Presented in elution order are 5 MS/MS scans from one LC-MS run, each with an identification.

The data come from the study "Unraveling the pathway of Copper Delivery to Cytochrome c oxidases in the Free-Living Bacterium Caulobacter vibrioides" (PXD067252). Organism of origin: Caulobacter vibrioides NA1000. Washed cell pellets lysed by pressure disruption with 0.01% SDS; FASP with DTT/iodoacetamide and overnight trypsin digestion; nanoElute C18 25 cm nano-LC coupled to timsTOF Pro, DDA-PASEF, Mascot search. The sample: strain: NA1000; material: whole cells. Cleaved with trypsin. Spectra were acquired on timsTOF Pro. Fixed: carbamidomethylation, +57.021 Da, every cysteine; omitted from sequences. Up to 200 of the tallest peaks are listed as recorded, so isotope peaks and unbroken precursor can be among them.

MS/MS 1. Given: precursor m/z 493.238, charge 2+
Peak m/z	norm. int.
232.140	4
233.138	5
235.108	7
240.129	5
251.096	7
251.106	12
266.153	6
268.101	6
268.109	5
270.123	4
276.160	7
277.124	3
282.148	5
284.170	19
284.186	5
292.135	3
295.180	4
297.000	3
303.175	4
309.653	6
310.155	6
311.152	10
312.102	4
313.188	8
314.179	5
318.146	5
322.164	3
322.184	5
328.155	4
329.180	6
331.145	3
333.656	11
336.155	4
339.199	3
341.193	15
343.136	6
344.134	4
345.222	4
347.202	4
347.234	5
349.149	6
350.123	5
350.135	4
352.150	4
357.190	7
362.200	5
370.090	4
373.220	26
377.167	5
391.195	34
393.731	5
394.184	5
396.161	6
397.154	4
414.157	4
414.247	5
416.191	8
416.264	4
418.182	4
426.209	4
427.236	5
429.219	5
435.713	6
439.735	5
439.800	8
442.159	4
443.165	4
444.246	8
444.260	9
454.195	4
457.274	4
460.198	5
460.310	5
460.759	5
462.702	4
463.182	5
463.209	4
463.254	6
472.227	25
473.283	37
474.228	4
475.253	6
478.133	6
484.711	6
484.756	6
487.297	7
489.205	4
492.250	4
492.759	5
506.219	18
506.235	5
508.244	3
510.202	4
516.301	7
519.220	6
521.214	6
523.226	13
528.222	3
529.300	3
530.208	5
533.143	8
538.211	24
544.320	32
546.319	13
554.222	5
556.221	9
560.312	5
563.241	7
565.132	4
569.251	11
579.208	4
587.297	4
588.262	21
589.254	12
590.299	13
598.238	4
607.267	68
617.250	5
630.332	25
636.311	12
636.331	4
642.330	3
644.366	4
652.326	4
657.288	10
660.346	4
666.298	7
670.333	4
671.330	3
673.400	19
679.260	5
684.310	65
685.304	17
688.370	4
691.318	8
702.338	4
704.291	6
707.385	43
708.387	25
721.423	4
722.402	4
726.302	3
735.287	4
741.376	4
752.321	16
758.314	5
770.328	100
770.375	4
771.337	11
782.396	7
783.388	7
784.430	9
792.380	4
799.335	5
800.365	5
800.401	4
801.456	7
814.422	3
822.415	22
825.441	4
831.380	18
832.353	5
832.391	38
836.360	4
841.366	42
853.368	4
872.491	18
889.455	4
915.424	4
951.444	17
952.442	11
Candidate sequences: {"YDYAGLAGR": "90%"}
Molecular formula: C44H64N12O14
Matched intensity: 12%
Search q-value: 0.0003
From protein: Long-chain-fatty-acid--CoA ligase (CCNA_00192, A0A0H3C3Z8)
Precursor neutral mass: 984.461 Da
Order not shown by the fragments: G8-R9
Peak labels:
232.14: y2
251.11: a2
303.18: y3
416.26: y4
442.16: b3
473.28: y5
544.32: y6
707.39: y7
708.39: y7+i
822.42: y8
Probably co-isolated: LAQIGLSQR, charge 2, m/z 493.29; its peaks: b3 313.19, y5 560.31, y6 673.40, y7 801.46, y8 872.49

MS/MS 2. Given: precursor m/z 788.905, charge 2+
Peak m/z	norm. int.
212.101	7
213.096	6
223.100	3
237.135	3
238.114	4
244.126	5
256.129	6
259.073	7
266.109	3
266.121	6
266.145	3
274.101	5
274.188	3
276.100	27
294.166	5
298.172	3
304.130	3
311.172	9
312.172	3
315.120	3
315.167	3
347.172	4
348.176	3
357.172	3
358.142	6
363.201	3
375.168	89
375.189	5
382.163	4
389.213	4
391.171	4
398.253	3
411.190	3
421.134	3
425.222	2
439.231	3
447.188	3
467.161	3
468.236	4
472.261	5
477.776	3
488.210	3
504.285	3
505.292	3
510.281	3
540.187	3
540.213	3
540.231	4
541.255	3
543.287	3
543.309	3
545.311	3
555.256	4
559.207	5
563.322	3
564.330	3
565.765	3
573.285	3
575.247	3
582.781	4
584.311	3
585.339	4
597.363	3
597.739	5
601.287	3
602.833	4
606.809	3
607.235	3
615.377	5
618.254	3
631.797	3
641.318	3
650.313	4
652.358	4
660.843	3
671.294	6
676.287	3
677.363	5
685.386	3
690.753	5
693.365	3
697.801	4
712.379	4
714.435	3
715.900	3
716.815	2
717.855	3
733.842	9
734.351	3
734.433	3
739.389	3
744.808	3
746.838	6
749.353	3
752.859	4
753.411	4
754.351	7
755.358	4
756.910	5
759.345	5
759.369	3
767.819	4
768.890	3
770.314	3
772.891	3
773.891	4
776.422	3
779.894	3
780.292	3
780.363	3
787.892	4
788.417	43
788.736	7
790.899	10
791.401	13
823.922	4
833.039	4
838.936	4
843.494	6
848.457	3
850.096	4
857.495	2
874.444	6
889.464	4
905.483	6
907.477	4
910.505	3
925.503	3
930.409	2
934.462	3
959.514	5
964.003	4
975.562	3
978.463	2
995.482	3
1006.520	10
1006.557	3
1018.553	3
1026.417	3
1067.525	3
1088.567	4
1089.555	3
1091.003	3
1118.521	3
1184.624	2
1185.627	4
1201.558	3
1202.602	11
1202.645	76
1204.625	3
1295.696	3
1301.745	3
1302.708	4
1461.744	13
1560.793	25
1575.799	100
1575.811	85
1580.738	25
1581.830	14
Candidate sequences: {"M(+15.99)QVPVTGDAVATLMK": "90%"}
Molecular formula: C67H117N17O22S2
Matched intensity: 26%
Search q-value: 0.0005
From protein: Probable transcriptional regulatory protein CCNA_03352 (CCNA_03352, B8H462)
Precursor neutral mass: 1575.795 Da
Order not shown by the fragments: M1-Q2, P4-V5, D8-V10, A11-K15
Peak labels:
212.10: b2-CH4SO
259.07: b2-NH3
274.10: int. TGD
276.10: b2
311.17: b3-CH4SO
312.17: b3-CH4SO+i
347.17: a3
358.14: b3-NH3
375.17: b3
545.31: y5-H2O
563.32: y5
756.91: precursor-CH4SO^2
779.89: precursor-H2O^2
848.46: y8
905.48: y9
1006.52: y10
1067.53: b11-H2O
1088.57: y11-NH3
1184.62: y12-H2O
1185.63: y12-NH3
1202.65: y12

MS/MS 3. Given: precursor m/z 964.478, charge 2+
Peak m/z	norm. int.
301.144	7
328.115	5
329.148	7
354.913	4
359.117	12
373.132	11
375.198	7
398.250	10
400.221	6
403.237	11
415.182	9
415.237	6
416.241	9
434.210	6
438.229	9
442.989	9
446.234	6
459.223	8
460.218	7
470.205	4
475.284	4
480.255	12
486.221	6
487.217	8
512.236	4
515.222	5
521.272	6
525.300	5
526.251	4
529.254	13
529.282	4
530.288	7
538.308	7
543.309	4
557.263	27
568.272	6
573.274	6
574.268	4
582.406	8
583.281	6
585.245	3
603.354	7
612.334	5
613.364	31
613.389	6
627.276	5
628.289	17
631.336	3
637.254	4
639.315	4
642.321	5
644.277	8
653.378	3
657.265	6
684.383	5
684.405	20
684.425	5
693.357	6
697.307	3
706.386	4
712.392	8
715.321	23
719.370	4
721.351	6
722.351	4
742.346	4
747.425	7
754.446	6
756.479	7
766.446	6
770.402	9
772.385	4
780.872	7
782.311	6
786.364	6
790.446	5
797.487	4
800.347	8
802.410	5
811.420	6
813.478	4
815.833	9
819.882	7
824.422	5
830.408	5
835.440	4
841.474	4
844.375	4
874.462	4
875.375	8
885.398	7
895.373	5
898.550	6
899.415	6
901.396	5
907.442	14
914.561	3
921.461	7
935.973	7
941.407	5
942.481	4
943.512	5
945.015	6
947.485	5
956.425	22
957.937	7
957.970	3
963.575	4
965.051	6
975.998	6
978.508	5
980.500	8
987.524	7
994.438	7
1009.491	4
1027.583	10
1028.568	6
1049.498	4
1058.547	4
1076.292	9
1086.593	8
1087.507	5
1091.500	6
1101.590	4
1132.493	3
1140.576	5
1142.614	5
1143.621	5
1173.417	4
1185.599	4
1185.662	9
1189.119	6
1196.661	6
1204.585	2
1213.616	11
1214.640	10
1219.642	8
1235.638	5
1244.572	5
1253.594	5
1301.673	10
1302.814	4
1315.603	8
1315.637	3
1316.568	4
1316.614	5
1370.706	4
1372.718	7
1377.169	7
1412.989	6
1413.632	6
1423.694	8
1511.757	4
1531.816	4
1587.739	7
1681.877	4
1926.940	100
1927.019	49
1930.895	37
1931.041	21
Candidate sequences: {"LDADAAASADETLAPLIDR": "99%"}
Molecular formula: C81H134N22O32
Matched intensity: 18%
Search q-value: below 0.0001
From protein: Protein ImuB (imuB, B8H428)
Precursor neutral mass: 1926.941 Da
Order not shown by the fragments: L1-D4, P15-L16, I17-R19
Peak labels:
403.24: y3
415.18: b4
486.22: b5
557.26: b6
613.36: y5
628.29: b7
642.32: y12-NH3^2
684.41: y6
697.31: b8-H2O
715.32: b8
786.36: b9
797.49: y7
898.55: y8
899.42: y18-NH3^2
901.40: b10
1027.58: y9
1142.61: y10
1143.62: y10+i
1244.57: b13
1315.60: b14
1316.61: b14+i

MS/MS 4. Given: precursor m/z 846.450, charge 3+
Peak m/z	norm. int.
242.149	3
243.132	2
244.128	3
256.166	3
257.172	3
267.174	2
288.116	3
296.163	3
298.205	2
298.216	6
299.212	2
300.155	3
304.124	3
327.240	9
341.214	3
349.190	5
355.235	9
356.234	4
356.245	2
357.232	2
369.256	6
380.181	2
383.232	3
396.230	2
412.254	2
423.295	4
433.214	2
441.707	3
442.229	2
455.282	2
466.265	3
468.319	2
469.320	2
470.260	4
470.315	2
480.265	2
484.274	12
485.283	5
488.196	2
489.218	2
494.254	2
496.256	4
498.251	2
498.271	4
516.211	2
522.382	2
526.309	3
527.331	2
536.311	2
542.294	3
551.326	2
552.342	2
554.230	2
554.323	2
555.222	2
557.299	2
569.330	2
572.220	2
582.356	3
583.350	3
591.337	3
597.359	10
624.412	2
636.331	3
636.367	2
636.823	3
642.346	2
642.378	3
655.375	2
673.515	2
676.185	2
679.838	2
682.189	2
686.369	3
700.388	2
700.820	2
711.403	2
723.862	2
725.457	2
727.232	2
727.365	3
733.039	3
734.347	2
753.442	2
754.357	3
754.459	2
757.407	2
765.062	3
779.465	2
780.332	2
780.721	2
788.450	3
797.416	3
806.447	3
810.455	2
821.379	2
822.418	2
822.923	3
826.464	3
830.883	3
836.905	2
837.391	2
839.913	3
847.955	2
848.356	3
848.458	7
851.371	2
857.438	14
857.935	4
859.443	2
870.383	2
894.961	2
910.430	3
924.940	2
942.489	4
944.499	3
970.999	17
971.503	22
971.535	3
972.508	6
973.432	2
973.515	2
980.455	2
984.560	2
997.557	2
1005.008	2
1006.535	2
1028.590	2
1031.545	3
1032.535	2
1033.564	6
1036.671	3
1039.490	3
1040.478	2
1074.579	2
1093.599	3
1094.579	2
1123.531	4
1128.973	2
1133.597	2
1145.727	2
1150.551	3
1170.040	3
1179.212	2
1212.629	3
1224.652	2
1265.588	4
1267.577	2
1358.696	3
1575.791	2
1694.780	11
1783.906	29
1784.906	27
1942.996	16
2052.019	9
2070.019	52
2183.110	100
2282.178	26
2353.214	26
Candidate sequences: {"IAAVLEGVAAERPNDPEPLVFMAK": "99%"}
Molecular formula: C114H185N29O34S
Matched intensity: 47%
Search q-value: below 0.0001
From protein: Cytochrome c-type biogenesis protein ccmI (CCNA_02850, A0A0H3CBP2)
Precursor neutral mass: 2536.328 Da
Order not shown by the fragments: A10-E11, R12-D15, P16-L19, M22-K24
Peak labels:
242.15: int. AAV
243.13: int. LE
256.17: b3
300.16: int. LEG
327.24: a4
349.19: y3
355.24: b4
468.32: b5
496.26: y4
597.36: b6
636.37: b7-H2O
725.46: a8
753.44: b8
757.41: y13^2
788.45: y7-NH3
857.44: y15^2
857.94: y15^2+i
942.49: y17^2
971.00: y18^2
971.50: y18^2+i
1006.54: b11-H2O
1031.55: y9
1212.63: y23^2
1943.00: b19
2052.02: y19-H2O
2070.02: y19
2183.11: y20
2282.18: y21
2353.21: y22

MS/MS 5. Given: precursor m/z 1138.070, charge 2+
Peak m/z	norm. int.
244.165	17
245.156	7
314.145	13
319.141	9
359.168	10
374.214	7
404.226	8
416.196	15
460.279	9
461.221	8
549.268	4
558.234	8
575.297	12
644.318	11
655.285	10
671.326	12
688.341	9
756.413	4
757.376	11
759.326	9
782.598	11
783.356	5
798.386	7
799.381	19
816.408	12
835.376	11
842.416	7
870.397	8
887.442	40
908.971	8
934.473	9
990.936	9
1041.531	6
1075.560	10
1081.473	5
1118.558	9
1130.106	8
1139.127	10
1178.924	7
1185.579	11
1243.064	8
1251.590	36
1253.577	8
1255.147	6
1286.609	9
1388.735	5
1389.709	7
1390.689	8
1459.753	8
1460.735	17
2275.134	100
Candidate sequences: {"GANAFLNGAAPGGSGVGGAFNLMPK": "90%"}
Molecular formula: C100H155N29O30S
Matched intensity: 49%
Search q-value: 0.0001
From protein: TonB-dependent receptor (CCNA_03023, A0A0H3CAJ6)
Precursor neutral mass: 2274.125 Da
Order not shown by the fragments: G1-A4, L6-N7, G8-A9, P11-G12, G13-S14, G15-V16, G17-M23, P24-K25
Peak labels:
244.17: y2
314.15: b4
461.22: b5
671.33: b7-NH3
688.34: b7
757.38: y17-NH3^2
798.39: b9-H2O
799.38: b9-NH3
816.41: b9
842.42: y19-H2O^2
870.40: b10-NH3
887.44: b10
934.47: y9
1041.53: b12
1185.58: b14
1388.74: y15
1459.75: y16
2275.13: precursor